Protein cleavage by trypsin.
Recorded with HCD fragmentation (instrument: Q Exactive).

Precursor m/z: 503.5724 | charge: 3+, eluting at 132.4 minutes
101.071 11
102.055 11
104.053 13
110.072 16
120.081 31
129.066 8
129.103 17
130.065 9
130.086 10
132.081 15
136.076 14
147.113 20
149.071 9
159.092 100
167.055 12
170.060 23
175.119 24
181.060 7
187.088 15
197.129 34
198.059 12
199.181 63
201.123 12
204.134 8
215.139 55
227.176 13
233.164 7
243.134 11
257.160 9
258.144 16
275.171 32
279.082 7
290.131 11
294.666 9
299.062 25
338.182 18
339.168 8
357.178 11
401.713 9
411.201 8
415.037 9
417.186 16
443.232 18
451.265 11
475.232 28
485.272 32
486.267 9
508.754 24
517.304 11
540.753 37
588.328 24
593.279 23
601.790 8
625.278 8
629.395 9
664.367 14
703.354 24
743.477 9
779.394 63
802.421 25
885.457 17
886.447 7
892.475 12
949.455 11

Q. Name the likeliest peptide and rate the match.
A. ELWMM[Oxidation]VDHLYR
Est. probability: 0.99

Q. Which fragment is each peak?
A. 175.119 [y1], 338.182 [y2], 451.265 [y3], 588.328 [y4], 294.666 [y4²⁺], 703.354 [y5], 802.421 [y6], 401.713 [y6²⁺], 949.455 [y7], 475.232 [y7²⁺], 540.753 [y8²⁺], 243.134 [b2], 885.457 [y7-CH4SO], 443.232 [y7-CH4SO²⁺], 508.754 [y8-CH4SO²⁺], 625.278 [y9-NH3²⁺], 411.201 [b3-H2O], 102.055 [a1], 215.139 [a2], 104.053 [immonium M], 110.072 [immonium H], 136.076 [immonium Y], 159.092 [immonium W]

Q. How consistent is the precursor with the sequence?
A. Using the theoretical m/z of 503.5723, one obtains an error of +0.1 ppm.